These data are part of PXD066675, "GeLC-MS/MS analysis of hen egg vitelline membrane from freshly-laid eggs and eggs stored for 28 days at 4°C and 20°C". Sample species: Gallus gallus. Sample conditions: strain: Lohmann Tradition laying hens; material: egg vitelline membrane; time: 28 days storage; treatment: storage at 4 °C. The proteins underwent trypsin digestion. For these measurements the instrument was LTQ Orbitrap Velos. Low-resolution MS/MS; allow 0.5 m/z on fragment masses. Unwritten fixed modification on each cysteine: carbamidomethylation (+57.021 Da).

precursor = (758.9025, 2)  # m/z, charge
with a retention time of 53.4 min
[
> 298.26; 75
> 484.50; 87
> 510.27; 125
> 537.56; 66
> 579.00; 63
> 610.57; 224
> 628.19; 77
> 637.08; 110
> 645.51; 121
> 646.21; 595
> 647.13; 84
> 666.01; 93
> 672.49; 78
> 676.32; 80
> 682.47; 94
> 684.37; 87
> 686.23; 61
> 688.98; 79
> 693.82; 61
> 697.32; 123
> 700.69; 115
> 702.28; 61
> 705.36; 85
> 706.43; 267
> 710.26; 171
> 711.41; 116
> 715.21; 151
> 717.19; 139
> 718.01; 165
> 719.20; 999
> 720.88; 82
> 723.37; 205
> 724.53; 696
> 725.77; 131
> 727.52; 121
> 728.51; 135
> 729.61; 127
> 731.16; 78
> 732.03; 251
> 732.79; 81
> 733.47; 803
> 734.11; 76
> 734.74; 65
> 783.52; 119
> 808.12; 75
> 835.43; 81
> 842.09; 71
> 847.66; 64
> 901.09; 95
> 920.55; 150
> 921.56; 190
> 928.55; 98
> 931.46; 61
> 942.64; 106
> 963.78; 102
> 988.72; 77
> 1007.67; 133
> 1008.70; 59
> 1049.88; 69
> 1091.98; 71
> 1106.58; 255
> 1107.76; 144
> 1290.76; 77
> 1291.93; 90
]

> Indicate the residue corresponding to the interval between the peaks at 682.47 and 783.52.
Here the gap is 101.05, a match for threonine (T) with its residue mass of 101.05.

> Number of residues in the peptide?
Residue count: 14.

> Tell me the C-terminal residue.
K (lysine).

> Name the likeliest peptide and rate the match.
{"LIALGEHTGDLYSK": "very strong"}

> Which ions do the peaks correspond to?
510.27 (y4), 682.47 (y6), 783.52 (y7), 920.55 (y8), 1106.58 (y10), 610.57 (y11^2), 1290.76 (y12), 646.21 (y12^2), 298.26 (b3), 835.43 (b8), 1007.67 (b10), 637.08 (y12-H2O^2), 1008.70 (b10 iso1), 1107.76 (y10 iso1)